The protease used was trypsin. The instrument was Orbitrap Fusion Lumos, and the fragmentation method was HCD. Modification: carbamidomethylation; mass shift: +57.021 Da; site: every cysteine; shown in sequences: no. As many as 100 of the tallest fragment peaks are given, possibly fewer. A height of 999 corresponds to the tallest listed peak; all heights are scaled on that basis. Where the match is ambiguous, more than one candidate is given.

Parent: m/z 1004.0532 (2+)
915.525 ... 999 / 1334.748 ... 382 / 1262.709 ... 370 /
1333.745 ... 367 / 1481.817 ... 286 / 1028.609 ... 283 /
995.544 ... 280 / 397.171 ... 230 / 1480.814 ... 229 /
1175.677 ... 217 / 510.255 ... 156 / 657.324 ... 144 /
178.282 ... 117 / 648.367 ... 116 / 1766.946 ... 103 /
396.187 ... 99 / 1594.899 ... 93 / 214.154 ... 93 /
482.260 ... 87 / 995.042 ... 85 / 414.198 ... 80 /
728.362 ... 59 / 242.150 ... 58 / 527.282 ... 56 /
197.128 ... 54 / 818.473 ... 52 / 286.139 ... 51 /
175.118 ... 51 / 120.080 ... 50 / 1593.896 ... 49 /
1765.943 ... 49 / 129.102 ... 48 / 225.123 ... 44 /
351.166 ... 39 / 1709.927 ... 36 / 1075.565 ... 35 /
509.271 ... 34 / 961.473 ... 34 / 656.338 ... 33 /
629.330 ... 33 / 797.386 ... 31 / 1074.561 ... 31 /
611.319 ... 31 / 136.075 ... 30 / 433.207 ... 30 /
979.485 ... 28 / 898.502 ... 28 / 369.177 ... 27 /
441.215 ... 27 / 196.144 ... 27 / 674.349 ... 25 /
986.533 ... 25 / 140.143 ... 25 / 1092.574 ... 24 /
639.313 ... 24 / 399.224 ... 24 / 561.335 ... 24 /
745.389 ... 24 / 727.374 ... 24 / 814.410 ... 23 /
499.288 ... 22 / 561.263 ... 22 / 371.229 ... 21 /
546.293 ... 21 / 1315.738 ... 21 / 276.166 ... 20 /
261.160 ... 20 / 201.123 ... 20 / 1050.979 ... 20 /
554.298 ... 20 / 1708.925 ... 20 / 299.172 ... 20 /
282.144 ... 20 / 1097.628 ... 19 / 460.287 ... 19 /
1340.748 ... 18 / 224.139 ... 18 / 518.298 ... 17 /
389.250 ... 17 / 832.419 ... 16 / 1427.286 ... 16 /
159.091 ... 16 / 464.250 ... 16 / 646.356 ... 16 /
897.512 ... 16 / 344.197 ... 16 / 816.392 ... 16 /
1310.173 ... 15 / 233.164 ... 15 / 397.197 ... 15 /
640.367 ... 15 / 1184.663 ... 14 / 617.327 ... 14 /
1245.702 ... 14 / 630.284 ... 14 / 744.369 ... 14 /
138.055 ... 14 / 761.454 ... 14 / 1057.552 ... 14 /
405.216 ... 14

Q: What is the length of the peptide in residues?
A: It contains 19 residues.

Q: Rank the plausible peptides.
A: QLGDLFASFLPGISTALTR 99%

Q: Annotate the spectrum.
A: 915.53 = y9+ | 1334.75 = y13+ M+1 | 1262.71 = y12+ | 1333.75 = y13+ | 1481.82 = y14+ M+1 | 1028.61 = y10+ | 995.54 = precursor-NH3++ | 397.17 = b4-NH3+ | 1480.81 = y14+ | 1175.68 = y11+ | 510.26 = b5-NH3+ | 657.32 = b6-NH3+ | 648.37 = y6+ | 396.19 = b4-H2O+ | 1594.90 = y15+ M+1 | 214.15 = a2+ | 995.04 = precursor-H2O++ | 414.20 = b4+ | 728.36 = b7-NH3+ | 242.15 = b2+ | 527.28 = b5+ | 818.47 = y8+ | 286.14 = internal LGD | 175.12 = y1+ | 120.08 = imm F | 1593.90 = y15+ | 1765.94 = y17+ | 225.12 = b2-NH3+ | 1709.93 = y16+ M+1 | 1075.57 = b10-H2O+ M+1 | 509.27 = b5-H2O+ | 961.47 = b9-H2O+ | 656.34 = b6-H2O+ | 1074.56 = b10-H2O+ | 433.21 = internal GDLF | 979.49 = b9+ | 898.50 = y9-NH3+ | 674.35 = b6+ | 1092.57 = b10+ | 399.22 = internal LGDL | 561.34 = y5+ | 745.39 = b7+ | 727.37 = b7-H2O+ | 814.41 = b8-H2O+ | 499.29 = a5+ | 1315.74 = y13-H2O+ | 276.17 = y2+ | 261.16 = internal LF | 201.12 = internal IS | 1708.93 = y16+ | 299.17 = b3+ | 282.14 = b3-NH3+ | 460.29 = y4+ | 224.14 = b2-H2O+ | 389.25 = y3+ | 832.42 = b8+ | 646.36 = a6+ | 897.51 = y9-H2O+ | 233.16 = internal LF-CO | 761.45 = y7+

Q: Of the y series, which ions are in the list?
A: y1, y2, y3, y4, y5, y6, y7, y8, y9, y10, y11, y12, y13, y14, y15, y16 and y17.